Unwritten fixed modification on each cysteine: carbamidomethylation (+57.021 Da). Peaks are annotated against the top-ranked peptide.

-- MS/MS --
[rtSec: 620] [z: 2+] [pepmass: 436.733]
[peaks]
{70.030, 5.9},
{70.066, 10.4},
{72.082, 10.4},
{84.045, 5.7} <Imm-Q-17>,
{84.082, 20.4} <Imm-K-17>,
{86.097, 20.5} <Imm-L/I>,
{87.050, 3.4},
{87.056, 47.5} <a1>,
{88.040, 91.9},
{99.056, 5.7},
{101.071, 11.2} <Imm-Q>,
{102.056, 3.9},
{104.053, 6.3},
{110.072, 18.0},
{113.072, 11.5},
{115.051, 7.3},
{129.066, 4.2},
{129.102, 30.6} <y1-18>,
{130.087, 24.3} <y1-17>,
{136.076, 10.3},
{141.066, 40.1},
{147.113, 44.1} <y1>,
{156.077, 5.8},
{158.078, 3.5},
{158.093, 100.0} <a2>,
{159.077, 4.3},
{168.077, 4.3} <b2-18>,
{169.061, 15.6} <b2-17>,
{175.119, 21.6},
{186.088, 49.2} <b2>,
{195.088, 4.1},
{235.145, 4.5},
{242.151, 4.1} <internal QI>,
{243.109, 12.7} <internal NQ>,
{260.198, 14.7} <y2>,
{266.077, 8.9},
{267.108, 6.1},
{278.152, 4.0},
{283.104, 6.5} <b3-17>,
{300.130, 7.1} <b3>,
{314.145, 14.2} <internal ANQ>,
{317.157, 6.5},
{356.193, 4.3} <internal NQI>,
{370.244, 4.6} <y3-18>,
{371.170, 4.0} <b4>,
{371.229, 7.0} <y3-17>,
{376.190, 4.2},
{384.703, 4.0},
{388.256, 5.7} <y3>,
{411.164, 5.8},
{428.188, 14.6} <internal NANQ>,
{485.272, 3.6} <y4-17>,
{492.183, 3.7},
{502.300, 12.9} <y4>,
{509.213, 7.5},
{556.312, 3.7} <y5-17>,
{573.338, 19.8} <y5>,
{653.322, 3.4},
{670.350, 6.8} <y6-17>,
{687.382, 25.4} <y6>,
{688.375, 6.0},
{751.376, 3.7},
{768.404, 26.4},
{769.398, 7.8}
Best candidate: NANANQIK
Match confidence: secure
Theoretical neutral mass: 871.4512 Da
Explained intensity: 60%
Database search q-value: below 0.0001
Protein's organism: Caenorhabditis elegans
Order taken from the database: N1-A2

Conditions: Organisms in this study: Caenorhabditis elegans and Homo sapiens. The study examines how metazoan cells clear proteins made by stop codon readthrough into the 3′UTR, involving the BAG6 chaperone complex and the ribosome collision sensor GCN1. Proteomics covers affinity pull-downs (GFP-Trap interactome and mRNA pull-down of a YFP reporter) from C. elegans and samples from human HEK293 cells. Protease used: trypsin. Note that the data were acquired on Q Exactive HF with HCD fragmentation.